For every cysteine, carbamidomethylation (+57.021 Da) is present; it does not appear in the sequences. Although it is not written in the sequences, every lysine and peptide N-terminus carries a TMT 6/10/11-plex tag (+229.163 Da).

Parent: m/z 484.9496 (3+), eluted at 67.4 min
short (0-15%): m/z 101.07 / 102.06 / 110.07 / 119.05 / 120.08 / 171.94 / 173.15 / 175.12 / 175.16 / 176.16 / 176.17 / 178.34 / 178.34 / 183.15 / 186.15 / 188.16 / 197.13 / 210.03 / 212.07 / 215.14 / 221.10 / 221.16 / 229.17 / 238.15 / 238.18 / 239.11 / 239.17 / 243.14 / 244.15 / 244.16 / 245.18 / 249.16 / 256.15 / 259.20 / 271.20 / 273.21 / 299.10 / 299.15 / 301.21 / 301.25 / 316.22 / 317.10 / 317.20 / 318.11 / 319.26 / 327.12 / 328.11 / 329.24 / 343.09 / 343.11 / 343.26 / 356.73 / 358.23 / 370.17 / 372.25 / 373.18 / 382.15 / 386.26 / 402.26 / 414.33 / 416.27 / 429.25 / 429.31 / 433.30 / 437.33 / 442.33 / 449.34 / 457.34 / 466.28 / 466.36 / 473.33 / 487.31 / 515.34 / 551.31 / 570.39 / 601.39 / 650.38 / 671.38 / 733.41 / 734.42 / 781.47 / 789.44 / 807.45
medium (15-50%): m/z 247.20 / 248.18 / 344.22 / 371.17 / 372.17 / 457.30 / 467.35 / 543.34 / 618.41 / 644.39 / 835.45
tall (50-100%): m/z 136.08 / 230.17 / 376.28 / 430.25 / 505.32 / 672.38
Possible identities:
1. AEIEYLEK | very strong, 99%
Calculated mass: 1451.8277 Da | Cleavages seen: 7 of 7 | From protein: L-selectin (SELL, P14151) | Protein positions: 71-78 | Protein's organism: Homo sapiens | Precursor neutral mass: 1451.827 Da
Peak assignments: 102.06 is imm(E); 136.08 is imm(Y); 215.14 is internal EI-CO; 230.17 is cleaved tag; 243.14 is internal EI; 244.16 is y2-H2O^2; 273.21 is a1; 301.21 is b1; 376.28 is y1; 402.26 is a2; 430.25 is b2; 487.31 is y2-H2O; 505.32 is y2; 515.34 is a3; 543.34 is b3; 618.41 is y3; 644.39 is a4; 672.38 is b4; 781.47 is y4; 807.45 is a5; 835.45 is b5

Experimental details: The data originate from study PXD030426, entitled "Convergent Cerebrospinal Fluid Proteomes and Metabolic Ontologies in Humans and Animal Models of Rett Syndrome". The study covers Homo sapiens and Rattus norvegicus. Protease: trypsin. Instrument and fragmentation method: Orbitrap Fusion Lumos, HCD.